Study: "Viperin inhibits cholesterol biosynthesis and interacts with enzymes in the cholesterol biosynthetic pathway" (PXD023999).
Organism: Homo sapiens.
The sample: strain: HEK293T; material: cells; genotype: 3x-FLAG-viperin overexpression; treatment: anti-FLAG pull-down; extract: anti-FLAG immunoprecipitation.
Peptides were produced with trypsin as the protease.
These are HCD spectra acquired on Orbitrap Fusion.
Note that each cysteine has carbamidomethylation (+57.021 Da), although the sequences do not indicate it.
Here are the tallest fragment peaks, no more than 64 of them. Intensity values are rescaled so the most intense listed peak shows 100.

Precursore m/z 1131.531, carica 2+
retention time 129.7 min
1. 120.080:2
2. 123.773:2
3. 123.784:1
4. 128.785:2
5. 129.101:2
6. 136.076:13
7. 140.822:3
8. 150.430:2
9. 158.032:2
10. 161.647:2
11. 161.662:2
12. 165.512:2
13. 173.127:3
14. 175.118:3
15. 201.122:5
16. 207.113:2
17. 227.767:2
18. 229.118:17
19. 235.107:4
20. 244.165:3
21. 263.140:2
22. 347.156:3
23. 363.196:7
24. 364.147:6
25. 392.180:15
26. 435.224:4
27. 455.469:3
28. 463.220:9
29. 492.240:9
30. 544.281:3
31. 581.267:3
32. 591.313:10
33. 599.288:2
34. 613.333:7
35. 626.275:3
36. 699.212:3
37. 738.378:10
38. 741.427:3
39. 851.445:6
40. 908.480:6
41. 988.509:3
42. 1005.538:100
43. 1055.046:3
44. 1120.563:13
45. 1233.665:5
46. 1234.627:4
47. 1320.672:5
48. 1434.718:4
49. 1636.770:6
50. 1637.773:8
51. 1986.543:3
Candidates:
1) VEYAYSDNSLDPGLFVESTR (confident)
Modified residues: none; Chemical formula: C100H148N24O36; Intensity explained: 79%; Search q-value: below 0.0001; Protein: Max-like protein X (MLX, Q9UH92); Location: 69-88; Neutral mass: 2261.047 Da; Stretches of unproven order: V1-E2, S6-D7, G13-L14, S18-T19
Explained peaks: imm(F) 120.080 | imm(Y) 136.076 | y1 175.118 | a2 201.122 | int(YA-CO) 207.113 | b2 229.118 | int(YA) 235.107 | y3 363.196 | int(EYA) 364.147 | b3 392.180 | a4 435.224 | b4 463.220 | y4 492.240 | y5 591.313 | b5 626.275 | y6 738.378 | y8 908.480 | y9-NH3 988.509 | y9 1005.538 | y10 1120.563 | y11 1233.665 | y12 1320.672 | y13 1434.718 | y15 1636.770 | y15 M+1 1637.773